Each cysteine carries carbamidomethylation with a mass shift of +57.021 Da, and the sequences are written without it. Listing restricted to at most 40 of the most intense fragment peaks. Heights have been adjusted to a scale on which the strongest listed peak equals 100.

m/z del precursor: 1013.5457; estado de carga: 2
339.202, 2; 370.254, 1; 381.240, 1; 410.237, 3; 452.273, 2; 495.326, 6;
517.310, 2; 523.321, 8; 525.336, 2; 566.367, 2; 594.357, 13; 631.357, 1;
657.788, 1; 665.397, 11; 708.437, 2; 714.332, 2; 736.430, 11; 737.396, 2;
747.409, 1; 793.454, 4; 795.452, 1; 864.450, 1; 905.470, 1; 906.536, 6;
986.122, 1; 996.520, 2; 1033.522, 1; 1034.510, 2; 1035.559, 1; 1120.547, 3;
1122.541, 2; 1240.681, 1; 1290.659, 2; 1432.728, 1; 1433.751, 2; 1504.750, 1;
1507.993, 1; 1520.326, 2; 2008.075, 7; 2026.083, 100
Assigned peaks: 339.202 (PGAL internal), 410.237 (b5), 495.326 (a6), 523.321 (b6), 566.367 (a7), 594.357 (b7), 665.397 (b8), 708.437 (a9), 736.430 (b9), 793.454 (b10), 906.536 (b11), 1033.522 (y9), 1120.547 (y10), 1290.659 (y12), 1432.728 (y14), 2026.083 (parent)
Peptide call: APGALLAAAGLSESATEIVER (90%)
Modified residues: none
Theoretical neutral mass: 2025.0742 Da
Explained intensity: 80%
Source protein: Vacuolar protein sorting-associated protein 51 homolog (Vps51, Q3UVL4)
Residues whose order the peaks leave open: A1-L5, E13-R21

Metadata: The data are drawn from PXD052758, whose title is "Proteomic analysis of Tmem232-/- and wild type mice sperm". Biological source: Mus musculus. Proteolysis was carried out with trypsin. Mass spectrometer used: timsTOF Pro. Processing: isotope clusters collapsed and converted to charge 1; other peaks left as measured.